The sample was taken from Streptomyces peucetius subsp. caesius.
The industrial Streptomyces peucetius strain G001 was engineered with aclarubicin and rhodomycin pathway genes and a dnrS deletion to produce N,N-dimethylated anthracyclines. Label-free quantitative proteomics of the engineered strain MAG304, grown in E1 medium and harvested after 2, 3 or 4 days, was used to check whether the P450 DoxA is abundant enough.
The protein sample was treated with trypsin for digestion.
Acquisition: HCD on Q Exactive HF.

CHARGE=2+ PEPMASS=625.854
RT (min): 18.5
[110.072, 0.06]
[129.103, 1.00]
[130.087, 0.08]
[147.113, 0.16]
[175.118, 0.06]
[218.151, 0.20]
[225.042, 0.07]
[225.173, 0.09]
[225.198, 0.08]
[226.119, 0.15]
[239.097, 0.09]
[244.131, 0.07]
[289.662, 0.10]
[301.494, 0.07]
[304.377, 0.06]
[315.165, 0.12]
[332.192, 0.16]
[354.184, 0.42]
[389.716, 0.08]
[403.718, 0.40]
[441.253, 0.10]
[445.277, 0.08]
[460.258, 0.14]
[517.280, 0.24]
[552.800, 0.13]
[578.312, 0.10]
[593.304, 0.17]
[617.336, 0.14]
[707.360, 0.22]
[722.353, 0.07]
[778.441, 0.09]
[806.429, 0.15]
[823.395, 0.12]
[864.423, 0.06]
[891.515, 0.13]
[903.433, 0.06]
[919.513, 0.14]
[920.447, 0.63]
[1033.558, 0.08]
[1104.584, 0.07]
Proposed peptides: {"RGVQHEVLNAK": "very high, 99%"}
PTMs: none
Theoretical neutral mass: 1249.6891 Da
Intensity explained: 69%
Bond coverage: 7 of 10
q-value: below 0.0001
Ion assignments: y1 147.113; y2 218.151; y3 332.192; y4 445.277; b4 441.253; b5 578.312; b5++ 289.662; b6 707.360; b6++ 354.184; b7 806.429; b7++ 403.718; b8 919.513; b8++ 460.258; b9 1033.558; b9++ 517.280; b10 1104.584; b10++ 552.800; y1-H2O 129.103; y1-NH3 130.087; y3-NH3 315.165; a8 891.515; p-NH3++ 617.336; immonium H 110.072